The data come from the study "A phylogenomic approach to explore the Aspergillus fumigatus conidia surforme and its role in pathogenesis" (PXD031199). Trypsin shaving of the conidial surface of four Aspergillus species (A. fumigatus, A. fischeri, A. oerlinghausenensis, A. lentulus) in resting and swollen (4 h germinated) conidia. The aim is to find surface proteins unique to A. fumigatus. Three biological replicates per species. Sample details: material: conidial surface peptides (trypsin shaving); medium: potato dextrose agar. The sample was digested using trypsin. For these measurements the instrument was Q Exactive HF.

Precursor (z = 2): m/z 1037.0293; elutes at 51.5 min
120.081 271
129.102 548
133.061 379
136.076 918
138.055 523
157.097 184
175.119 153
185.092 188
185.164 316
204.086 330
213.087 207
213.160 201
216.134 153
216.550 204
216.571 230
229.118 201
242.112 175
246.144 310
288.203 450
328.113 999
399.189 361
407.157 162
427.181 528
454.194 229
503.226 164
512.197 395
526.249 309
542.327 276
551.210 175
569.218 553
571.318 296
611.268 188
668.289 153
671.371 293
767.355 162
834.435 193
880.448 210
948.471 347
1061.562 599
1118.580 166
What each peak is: y1 = 133.061 | y2 = 246.144 | b6 = 542.327 | b7 = 671.371 | b8 = 834.435 | b9 = 948.471 | b10 = 1061.562 | b11 = 1118.580 | y2-17 = 229.118 | int GPS = 242.112 | int PDD = 328.113 | int EYN = 407.157 | int PDDV = 427.181 | int PSPDD = 512.197 | int PDDVV = 526.249 | int PSPDDV = 611.268 | immonium Y = 136.076
Proposed sequence: LGSKGVEYNIGPSPDDVVIN, probability 90%
Formula: C91H145N23O32; Monoisotopic mass: 2072.0426 Da; Share of listed intensity explained: 51%; Bond coverage: 8 of 19; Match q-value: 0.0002; Measured neutral mass: 2072.044 Da; Cleavage: one end was not made by the enzyme